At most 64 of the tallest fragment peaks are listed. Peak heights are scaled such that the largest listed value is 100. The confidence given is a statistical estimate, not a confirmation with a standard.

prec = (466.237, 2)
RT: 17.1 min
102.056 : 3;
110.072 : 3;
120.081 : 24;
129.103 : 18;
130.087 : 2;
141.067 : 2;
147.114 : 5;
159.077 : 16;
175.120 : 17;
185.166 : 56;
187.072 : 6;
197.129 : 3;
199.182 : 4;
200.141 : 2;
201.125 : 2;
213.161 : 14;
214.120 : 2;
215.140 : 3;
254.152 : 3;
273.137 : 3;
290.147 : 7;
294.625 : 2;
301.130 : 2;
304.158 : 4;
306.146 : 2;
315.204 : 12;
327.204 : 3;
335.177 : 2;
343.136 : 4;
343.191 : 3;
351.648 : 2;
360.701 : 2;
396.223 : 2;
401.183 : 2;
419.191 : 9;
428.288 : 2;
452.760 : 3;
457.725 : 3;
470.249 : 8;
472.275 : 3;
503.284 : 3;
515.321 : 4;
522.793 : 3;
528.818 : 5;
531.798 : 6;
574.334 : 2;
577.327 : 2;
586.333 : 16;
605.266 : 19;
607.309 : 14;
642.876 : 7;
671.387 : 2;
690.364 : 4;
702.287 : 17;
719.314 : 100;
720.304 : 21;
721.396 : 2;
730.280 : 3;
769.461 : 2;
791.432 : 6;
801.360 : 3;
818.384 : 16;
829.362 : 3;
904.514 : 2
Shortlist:
#1 LVNWEDR (firm)
Mods: none
Elemental formula: C41H62N12O13
Intensity explained: 53%
From protein: Beta-ketoacyl-[acyl-carrier-protein] synthase III (fabH, A0A8S0X6P8)
Protein's organism: Acididesulfobacillus acetoxydans
Precursor neutral mass: 930.459 Da
Residues the ladder does not order: none
Ion assignments: 719.314 = y5+, 185.166 = a2+, 605.266 = y4+, 702.287 = y5-NH3+, 175.120 = y1+, 818.384 = y6+, 213.161 = b2+, 419.191 = y3+, 290.147 = y2+, 327.204 = b3+, 457.725 = prec-NH3++, 273.137 = NW-CO internal, 102.056 = E immonium, 801.360 = y6-NH3+, 301.130 = NW internal, 214.120 = VN internal, 401.183 = y3-H2O+, 351.648 = y5-NH3++, 294.625 = y4-NH3++
Looks chimeric with: DAFGTLAIHGTHR (3+, m/z 465.91): 187.072 = b2+, 470.249 = y4+, 607.309 = y5+, 791.432 = y7+, 904.514 = y8+

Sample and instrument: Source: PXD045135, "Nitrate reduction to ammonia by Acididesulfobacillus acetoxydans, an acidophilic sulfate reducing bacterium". The sample derives from Acididesulfobacillus acetoxydans. Conditions of this sample: strain: DSM 29876; material: cells; medium: anoxic basal medium with glycerol and yeast extract; time: mid-exponential phase; treatment: nitrate as electron acceptor (20 mM nitrate). Proteins were cut into peptides with trypsin. Mass spectrometer Orbitrap Exploris 480, fragmentation HCD.